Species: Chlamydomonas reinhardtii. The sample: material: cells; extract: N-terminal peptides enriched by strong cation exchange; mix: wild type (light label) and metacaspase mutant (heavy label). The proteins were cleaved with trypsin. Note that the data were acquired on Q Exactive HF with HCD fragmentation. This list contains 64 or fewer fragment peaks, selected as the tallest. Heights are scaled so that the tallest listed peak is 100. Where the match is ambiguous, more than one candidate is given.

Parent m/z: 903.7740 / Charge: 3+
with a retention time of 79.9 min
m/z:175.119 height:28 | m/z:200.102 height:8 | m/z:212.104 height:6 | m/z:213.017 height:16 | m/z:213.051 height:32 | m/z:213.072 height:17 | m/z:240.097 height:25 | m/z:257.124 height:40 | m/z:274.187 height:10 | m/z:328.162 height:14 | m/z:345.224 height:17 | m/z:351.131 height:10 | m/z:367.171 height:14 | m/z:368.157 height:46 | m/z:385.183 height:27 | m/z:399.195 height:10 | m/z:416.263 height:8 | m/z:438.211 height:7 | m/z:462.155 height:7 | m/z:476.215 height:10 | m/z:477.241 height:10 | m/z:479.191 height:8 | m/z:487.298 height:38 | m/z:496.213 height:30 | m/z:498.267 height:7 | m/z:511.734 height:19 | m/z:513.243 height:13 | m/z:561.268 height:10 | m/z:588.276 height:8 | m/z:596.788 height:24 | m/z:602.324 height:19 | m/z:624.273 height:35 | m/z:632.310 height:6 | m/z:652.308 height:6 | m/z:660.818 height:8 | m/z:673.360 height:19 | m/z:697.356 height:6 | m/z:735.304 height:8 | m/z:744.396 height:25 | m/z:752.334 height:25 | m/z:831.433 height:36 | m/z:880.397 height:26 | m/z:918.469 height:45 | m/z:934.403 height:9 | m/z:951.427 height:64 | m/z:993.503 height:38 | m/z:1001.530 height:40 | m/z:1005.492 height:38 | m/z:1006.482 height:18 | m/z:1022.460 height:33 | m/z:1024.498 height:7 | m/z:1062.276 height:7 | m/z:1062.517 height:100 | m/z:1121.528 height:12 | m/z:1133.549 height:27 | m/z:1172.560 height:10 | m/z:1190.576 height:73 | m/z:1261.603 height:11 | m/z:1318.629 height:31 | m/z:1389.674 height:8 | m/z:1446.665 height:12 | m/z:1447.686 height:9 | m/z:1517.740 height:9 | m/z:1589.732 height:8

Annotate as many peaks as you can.
- 175.119: y1
- 200.102: internal QA
- 212.104: a2
- 240.097: b2
- 257.124: internal QQ
- 274.187: y2
- 328.162: internal QQA
- 345.224: y3
- 351.131: b3-17
- 368.157: b3
- 385.183: internal QQQ
- 399.195: internal QQAA
- 416.263: y4
- 479.191: b4-17
- 487.298: y5
- 496.213: b4
- 513.243: internal QQQQ
- 602.324: y6
- 624.273: b5
- 673.360: y7
- 735.304: b6-17
- 744.396: y8
- 752.334: b6
- 831.433: y9
- 880.397: b7
- 918.469: y10
- 934.403: b8-17
- 951.427: b8
- 1005.492: y11
- 1022.460: b9
- 1062.517: y12
- 1121.528: b10
- 1133.549: y13
- 1172.560: y14-18
- 1190.576: y14
- 1261.603: y15
- 1318.629: y16
- 1389.674: y17
- 1517.740: y19

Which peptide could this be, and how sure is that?
[Gln->pyro-Glu]-QQQQQQQAAVAAGAGAGAGSSSAADAAAVR [99%]

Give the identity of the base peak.
m/z 1062.517 is identified as y12, representing the last 12 residues (GSSSAADAAAVR), charge 1+.

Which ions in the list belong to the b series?
b2, b3, b4, b5, b6, b7, b8, b9 and b10.

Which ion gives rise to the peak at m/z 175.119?
m/z 175.119 is assigned as y1, that is, the last residue (R), charge 1+.

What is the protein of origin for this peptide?
Uncharacterized protein (CHLRE_14g615450v5, A0A2K3CXJ4), residues 365 to 394.